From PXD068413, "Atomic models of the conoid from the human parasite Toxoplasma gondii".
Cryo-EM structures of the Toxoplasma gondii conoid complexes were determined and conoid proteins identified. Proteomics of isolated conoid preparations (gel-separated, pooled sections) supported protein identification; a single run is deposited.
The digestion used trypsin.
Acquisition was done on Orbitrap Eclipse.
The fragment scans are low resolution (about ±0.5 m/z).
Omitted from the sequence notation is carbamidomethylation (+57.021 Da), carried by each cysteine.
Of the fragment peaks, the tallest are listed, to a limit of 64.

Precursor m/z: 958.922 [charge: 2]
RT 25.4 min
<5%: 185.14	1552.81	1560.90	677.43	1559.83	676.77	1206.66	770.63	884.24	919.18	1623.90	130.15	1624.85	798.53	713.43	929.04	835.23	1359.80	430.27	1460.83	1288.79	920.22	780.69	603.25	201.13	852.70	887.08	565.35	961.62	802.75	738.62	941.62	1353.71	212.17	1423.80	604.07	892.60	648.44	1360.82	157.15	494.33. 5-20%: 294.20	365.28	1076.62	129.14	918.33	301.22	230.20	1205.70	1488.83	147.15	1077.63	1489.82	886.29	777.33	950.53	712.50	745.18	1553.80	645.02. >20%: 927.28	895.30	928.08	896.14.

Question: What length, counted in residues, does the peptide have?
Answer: It has 16 residues.

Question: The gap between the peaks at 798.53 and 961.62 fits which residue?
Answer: It works out to 163.09, which fits tyrosine (Y) (residue mass 163.06).

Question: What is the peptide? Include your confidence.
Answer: LAEQAERYDEM(+15.99)AEAM(+15.99)K [99%]

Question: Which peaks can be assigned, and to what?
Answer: 294.20 -> y2 | 365.28 -> y3 | 1076.62 -> b9 | 129.14 -> y1-H2O | 1205.70 -> b10 | 147.15 -> y1 | 1077.63 -> b9 iso1 | 712.50 -> y6 | 1553.80 -> b13 iso1 | 185.14 -> b2 | 1552.81 -> b13 | 1206.66 -> b10 iso1 | 770.63 -> a7 | 1623.90 -> b14 | 1624.85 -> b14 iso1 | 798.53 -> b7 | 780.69 -> b7-H2O | 565.35 -> y5 | 961.62 -> b8 | 738.62 -> y12^2 | 1423.80 -> b12 | 157.15 -> a2 | 494.33 -> y4